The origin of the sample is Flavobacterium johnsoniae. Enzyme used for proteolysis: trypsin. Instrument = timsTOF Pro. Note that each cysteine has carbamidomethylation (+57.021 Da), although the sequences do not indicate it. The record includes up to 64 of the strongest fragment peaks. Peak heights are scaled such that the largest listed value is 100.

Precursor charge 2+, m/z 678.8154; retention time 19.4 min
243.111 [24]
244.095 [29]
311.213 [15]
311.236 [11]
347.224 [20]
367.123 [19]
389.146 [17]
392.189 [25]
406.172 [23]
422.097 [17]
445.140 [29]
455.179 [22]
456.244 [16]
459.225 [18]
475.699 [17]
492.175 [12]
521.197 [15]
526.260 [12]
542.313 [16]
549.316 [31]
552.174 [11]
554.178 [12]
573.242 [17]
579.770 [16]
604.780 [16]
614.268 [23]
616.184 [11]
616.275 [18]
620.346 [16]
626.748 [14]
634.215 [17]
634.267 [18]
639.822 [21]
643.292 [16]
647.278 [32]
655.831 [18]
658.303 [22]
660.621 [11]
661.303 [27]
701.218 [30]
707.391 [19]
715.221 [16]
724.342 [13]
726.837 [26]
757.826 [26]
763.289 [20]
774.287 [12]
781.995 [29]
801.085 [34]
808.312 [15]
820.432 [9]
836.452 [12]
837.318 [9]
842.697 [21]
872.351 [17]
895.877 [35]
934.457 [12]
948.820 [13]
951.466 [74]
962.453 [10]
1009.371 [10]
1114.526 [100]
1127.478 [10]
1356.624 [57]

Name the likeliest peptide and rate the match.
NQYDESATTSIK (high)

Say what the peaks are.
* 1114.526 = y10
* 951.466 = y9
* 1356.624 = p
* 549.316 = y5
* 243.111 = b2
* 406.172 = b3
* 347.224 = y3
* 707.391 = y7
* 389.146 = b3-NH3
* 521.197 = b4
* 808.312 = b7
* 836.452 = y8

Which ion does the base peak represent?
The peak at m/z 1114.526 is the ion y10, which here means the last 10 residues (YDESATTSIK), charge 1+.

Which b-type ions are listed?
b2, b3, b4 and b7.